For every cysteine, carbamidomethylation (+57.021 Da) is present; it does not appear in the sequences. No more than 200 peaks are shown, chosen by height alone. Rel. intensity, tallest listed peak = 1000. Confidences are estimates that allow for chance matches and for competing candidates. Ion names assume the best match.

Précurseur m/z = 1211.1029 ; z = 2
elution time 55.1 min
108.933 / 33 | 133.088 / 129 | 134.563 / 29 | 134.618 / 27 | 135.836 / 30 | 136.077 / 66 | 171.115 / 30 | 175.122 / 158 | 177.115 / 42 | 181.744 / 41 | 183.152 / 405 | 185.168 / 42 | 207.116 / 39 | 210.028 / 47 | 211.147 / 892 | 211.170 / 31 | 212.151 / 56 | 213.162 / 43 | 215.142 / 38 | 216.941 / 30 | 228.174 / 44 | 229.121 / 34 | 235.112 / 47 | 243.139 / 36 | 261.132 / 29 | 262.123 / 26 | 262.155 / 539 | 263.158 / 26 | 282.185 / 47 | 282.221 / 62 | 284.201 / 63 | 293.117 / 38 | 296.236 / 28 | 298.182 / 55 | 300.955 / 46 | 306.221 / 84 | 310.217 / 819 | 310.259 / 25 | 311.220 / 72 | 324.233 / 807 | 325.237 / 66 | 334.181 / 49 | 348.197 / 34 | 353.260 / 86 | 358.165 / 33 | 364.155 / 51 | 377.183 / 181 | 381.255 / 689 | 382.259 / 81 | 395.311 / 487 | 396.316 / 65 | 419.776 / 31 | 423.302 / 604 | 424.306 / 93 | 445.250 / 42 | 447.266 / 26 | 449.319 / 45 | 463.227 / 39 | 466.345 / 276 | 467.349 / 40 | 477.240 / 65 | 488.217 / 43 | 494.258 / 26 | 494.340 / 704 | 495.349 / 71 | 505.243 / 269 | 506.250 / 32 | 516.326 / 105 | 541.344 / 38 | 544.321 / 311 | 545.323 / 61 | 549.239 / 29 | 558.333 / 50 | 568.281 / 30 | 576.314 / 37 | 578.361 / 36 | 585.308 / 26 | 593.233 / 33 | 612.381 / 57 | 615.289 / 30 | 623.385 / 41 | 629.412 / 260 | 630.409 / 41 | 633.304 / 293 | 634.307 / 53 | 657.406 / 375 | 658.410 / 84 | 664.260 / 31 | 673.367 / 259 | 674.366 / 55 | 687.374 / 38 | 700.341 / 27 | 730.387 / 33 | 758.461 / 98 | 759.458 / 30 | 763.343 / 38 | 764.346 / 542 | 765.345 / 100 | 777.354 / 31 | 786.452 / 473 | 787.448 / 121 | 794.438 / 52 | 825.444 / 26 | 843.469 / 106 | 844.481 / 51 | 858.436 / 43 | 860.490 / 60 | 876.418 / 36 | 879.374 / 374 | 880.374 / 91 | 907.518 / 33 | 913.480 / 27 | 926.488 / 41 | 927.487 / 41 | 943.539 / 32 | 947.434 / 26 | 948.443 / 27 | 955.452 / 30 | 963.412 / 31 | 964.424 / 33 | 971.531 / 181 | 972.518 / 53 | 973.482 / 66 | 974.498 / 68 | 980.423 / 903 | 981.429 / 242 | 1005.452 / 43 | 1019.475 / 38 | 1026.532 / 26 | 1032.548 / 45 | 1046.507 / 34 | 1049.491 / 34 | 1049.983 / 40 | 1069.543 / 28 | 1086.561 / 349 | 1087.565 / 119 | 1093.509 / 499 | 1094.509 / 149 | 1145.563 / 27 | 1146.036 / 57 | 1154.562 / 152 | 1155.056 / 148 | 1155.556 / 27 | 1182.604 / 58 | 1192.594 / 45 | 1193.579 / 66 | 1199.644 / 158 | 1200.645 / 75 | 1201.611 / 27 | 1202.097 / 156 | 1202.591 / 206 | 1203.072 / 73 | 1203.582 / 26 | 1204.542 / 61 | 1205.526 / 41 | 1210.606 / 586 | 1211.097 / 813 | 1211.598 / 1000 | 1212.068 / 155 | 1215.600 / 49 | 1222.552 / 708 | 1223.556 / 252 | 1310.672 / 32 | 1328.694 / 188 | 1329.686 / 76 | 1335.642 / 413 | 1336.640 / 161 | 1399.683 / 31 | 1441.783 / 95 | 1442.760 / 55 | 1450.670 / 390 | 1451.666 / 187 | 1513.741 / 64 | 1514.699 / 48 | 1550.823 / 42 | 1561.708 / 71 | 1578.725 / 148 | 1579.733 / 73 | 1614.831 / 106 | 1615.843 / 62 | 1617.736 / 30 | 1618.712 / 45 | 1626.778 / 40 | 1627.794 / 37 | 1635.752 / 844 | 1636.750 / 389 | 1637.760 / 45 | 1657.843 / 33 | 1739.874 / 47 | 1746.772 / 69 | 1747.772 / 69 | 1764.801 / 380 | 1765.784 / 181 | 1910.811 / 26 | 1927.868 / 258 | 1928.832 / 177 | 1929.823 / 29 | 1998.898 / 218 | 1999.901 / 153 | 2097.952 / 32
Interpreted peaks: 175.122 = y1, 262.155 = y2, 377.183 = y3, 505.243 = y4, 633.304 = y5, 764.346 = y6, 879.374 = y7, 980.423 = y8, 1093.509 = y9, 1222.552 = y10, 1335.642 = y11, 1450.670 = y12, 1578.725 = y13, 1635.752 = y14, 1764.801 = y15, 1927.868 = y16, 1998.898 = y17, 2097.952 = y18, 1049.491 = y18^2+, 1154.562 = y20^2+, 211.147 = b2, 324.233 = b3, 423.302 = b4, 494.340 = b5, 657.406 = b6, 786.452 = b7, 843.469 = b8, 971.531 = b9, 1086.561 = b10, 1199.644 = b11, 1328.694 = b12, 1441.783 = b13, 1657.843 = b15, 488.217 = y4-NH3, 615.289 = y5-H2O, 1204.542 = y10-H2O, 1205.526 = y10-NH3, 1561.708 = y13-NH3, 1617.736 = y14-H2O, 1618.712 = y14-NH3, 1746.772 = y15-H2O, 1146.036 = y20-NH3^2+, 306.221 = b3-H2O, 1069.543 = b10-NH3, 1310.672 = b12-H2O, 183.152 = a2, 296.236 = a3, 466.345 = a5, 629.412 = a6, 943.539 = a9, 1202.097 = p-H2O^2+, 1211.097 = p^2+, 171.115 = internal-VA, 185.168 = internal-LV-CO, 207.116 = internal-AY-CO, 213.162 = internal-LV, 215.142 = internal-IT, 229.121 = internal-DI, 235.112 = internal-AY, 243.139 = internal-IE, 284.201 = internal-LVA, 293.117 = internal-YE, 310.217 = internal-PLV, 334.181 = internal-VAY, 358.165 = internal-DIE, 364.155 = internal-AYE, 381.255 = internal-PLVA, 447.266 = internal-LVAY, 463.227 = internal-VAYE, 544.321 = internal-PLVAY, 673.367 = internal-PLVAYE, 136.077 = imm Y, 212.151 = b2 iso1, 263.158 = y2 iso1, 311.220 = internal-PLV iso1, 325.237 = b3 iso1, 382.259 = internal-PLVA iso1, 424.306 = b4 iso1, 467.349 = a5 iso1, 506.250 = y4 iso1, 545.323 = internal-PLVAY iso1, 634.307 = y5 iso1, 658.410 = b6 iso1, 674.366 = internal-PLVAYE iso1, 765.345 = y6 iso1, 880.374 = y7 iso1, 981.429 = y8 iso1, 1087.565 = b10 iso1, 1094.509 = y9 iso1, 1155.056 = y20^2+ iso1, 1155.556 = y20^2+ iso2, 1200.645 = b11 iso1, 1202.591 = p-H2O^2+ iso1, 1211.598 = p^2+ iso1, 1223.556 = y10 iso1, 1336.640 = y11 iso1, 1451.666 = y12 iso1, 1579.733 = y13 iso1, 1636.750 = y14 iso1, 1637.760 = y14 iso2, 1747.772 = y15-H2O iso1, 1999.901 = y17 iso1
Ranking:
1. LPLVAYEGQDIEITDMQQDSR | very strong
Mods: none; Formula: C103H165N27O38S; Precursor error: +15.8 ppm; Protein: UDP-N-acetylmuramoyl-L-alanyl-D-glutamate--2,6-diaminopimelate ligase (murE, A0A1D2LWG4); Protein positions: 10-30; Organism: Brochothrix thermosphacta; Observed mass: 2420.191 Da; Order taken from the database: none
Probably co-isolated: GDANPILLIDEDEVTAGHAASVGR (2+, m/z 1210.62): 568.281 = b6, 825.444 = y9, 926.488 = y10, 1739.874 = y17

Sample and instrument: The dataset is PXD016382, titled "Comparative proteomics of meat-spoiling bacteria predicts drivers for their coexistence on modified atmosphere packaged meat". Proteins were subjected to digestion with trypsin. The spectra come from Q Exactive HF-X, and fragmentation was by HCD.